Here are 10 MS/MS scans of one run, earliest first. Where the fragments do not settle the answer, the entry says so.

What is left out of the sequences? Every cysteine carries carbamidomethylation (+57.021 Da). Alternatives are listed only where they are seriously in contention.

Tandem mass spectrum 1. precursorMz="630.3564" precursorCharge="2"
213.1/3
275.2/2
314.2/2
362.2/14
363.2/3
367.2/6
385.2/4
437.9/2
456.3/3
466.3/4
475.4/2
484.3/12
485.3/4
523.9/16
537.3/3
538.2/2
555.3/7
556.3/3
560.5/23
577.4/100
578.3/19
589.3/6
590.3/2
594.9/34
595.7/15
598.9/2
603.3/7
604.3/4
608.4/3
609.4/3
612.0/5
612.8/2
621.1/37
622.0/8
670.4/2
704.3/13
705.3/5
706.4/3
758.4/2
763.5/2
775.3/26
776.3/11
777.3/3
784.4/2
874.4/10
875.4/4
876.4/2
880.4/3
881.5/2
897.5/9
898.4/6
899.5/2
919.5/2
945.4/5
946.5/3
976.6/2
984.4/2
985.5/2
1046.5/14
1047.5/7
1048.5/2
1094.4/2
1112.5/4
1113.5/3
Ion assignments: no ion series assigned
Peptide candidates: unknown

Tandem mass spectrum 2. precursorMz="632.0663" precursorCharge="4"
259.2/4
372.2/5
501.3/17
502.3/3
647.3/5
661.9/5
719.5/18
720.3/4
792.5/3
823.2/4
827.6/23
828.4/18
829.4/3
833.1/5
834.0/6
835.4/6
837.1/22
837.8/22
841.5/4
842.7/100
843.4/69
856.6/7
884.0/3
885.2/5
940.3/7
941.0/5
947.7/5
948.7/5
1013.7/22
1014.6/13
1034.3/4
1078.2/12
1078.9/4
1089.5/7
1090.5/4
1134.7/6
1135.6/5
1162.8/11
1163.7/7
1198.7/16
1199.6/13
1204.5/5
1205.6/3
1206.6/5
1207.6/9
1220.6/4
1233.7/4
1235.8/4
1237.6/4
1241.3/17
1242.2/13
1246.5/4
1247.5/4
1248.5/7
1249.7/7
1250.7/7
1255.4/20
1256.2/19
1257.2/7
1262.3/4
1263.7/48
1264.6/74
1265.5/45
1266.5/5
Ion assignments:
- y4++, 259.2
- b7++, 372.2
- y14++, 835.4
- b8, 856.6
- y16++, 948.7
Peptide candidates: {"DAEKEGLISEDELHQGEKEIQK": 0.30}

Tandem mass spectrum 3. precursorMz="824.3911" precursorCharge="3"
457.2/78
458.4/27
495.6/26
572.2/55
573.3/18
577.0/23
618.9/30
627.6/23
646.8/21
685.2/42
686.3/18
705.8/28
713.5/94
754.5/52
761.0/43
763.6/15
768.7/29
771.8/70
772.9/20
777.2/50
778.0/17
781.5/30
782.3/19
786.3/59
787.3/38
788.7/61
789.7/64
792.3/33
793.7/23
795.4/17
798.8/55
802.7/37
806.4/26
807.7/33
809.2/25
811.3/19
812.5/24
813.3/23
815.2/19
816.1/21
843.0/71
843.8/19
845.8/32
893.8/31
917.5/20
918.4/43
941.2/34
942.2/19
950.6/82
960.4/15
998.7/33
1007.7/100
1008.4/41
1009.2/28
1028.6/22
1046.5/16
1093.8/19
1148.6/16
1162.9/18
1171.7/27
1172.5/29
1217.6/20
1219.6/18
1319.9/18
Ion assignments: no ion series assigned
Peptide candidates: no confident match

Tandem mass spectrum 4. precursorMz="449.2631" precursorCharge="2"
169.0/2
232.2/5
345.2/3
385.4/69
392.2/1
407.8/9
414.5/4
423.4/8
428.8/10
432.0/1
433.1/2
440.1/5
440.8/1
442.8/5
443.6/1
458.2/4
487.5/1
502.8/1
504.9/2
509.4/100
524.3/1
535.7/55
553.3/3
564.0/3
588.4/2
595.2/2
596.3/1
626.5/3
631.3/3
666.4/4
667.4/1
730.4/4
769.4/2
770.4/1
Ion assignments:
- y2, 232.2
- y3, 345.2
- y7++, 385.4
- y4, 458.2
- b6, 553.3
- b7, 666.4
- b7 iso1, 667.4
- y7, 769.4
- y7 iso1, 770.4
Peptide candidates: {"GAPDVLLGR": 0.45}

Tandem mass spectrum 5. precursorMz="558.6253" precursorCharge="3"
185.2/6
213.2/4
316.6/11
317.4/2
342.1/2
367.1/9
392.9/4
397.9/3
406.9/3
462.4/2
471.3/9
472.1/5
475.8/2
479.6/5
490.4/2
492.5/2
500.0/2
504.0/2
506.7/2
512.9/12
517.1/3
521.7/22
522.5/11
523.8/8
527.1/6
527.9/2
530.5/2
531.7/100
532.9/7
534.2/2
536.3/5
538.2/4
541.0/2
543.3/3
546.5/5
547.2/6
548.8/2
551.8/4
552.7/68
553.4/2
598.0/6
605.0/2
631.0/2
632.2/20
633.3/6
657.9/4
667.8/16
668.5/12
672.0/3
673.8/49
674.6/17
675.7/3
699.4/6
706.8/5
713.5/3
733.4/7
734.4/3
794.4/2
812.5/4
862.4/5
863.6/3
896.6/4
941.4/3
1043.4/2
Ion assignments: no ion series assigned
Peptide candidates: unidentified

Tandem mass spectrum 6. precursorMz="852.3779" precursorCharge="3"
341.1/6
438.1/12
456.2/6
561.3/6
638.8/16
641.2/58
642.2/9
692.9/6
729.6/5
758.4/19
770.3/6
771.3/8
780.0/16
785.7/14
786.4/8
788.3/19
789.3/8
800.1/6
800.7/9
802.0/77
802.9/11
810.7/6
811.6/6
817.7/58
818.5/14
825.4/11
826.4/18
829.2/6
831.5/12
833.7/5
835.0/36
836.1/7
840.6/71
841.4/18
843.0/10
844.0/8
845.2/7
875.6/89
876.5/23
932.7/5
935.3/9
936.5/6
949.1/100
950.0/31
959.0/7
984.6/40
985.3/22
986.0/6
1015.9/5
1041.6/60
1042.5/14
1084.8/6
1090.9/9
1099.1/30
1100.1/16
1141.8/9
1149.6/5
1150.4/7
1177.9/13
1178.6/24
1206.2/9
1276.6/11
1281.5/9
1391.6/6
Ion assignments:
- b4-H2O, 341.1
- b5-H2O, 456.2
- b7-H2O, 641.2
- b7-H2O iso1, 642.2
- y12++, 758.4
- y7-NH3, 786.4
- b8-H2O, 788.3
- y13++, 802.0
- y14++, 875.6
- b9-H2O, 935.3
- b9-H2O iso1, 936.5
- y15++, 949.1
- y16++, 984.6
- y17++, 1041.6
- y18++, 1099.1
- y19++, 1149.6
- y20++, 1177.9
Peptide candidates: {"EAGTDNAFFSCDNWHTLELAEK": 0.90}
PTMs: only the fixed ones
Calculated monoisotopic mass: 2554.1071 Da

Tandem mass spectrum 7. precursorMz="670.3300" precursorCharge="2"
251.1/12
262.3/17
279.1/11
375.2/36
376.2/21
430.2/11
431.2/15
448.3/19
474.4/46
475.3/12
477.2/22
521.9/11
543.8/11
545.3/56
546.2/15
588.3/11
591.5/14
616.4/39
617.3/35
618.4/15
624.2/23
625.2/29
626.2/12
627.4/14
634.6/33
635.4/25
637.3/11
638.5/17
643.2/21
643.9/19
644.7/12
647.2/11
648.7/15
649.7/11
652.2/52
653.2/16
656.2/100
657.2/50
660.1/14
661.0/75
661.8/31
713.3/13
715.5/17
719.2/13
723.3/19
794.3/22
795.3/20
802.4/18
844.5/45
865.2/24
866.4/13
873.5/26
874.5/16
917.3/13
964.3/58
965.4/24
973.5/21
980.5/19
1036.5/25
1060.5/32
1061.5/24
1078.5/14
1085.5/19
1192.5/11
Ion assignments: no ion series assigned
Peptide candidates: unidentified

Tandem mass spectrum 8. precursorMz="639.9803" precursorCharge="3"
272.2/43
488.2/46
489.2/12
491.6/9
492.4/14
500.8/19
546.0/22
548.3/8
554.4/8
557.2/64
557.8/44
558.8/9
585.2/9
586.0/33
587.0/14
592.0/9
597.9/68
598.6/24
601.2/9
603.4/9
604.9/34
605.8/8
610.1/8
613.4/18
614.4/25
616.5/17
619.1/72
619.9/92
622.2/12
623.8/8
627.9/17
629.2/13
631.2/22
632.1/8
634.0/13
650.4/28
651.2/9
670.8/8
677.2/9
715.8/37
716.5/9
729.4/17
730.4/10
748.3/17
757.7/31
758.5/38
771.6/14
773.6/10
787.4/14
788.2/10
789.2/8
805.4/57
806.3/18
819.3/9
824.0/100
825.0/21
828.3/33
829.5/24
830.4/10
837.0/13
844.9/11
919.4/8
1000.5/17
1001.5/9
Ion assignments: no ion series assigned
Peptide candidates: no confident match

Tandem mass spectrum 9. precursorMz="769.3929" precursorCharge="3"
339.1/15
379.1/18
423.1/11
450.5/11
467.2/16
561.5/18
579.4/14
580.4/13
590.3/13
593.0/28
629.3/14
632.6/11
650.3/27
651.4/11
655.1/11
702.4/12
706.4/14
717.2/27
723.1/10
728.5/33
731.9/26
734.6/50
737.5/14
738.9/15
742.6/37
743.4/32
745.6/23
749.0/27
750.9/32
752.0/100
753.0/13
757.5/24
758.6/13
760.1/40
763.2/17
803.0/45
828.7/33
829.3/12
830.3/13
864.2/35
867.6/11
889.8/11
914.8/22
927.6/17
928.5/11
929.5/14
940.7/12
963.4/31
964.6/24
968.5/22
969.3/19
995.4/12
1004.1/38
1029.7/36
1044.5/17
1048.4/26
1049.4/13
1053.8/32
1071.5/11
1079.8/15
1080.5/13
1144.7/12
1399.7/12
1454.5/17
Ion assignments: no ion series assigned
Peptide candidates: no reliable match

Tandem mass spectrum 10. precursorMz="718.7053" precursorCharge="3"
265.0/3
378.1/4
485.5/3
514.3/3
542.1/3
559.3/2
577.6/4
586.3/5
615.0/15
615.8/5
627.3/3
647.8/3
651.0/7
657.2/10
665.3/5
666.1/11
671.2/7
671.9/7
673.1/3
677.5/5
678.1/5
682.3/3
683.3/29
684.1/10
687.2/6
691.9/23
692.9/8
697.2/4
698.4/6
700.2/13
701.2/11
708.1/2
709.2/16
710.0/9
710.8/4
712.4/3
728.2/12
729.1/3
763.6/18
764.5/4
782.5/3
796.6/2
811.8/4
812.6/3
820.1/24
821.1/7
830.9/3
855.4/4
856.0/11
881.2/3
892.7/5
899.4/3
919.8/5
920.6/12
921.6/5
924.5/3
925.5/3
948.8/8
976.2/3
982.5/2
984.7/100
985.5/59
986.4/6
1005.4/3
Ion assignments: no ion series assigned
Peptide candidates: no confident match

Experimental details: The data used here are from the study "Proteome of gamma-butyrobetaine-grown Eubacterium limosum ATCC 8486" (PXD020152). Organism of origin: Eubacterium limosum. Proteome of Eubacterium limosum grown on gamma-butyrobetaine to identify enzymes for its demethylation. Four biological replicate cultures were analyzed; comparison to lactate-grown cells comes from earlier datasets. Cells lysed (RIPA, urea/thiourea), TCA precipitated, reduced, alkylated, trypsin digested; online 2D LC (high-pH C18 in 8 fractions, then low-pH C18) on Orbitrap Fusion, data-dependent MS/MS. The sample: strain: ATCC 8486; genome: CP019962.1; material: cells; treatment: gamma-butyrobetaine as growth substrate; dose: 50 mM; medium: defined anaerobic low salt medium. Digested with trypsin. Instrument: Orbitrap Fusion. Fragment masses are of low resolution, good to about 0.5 m/z.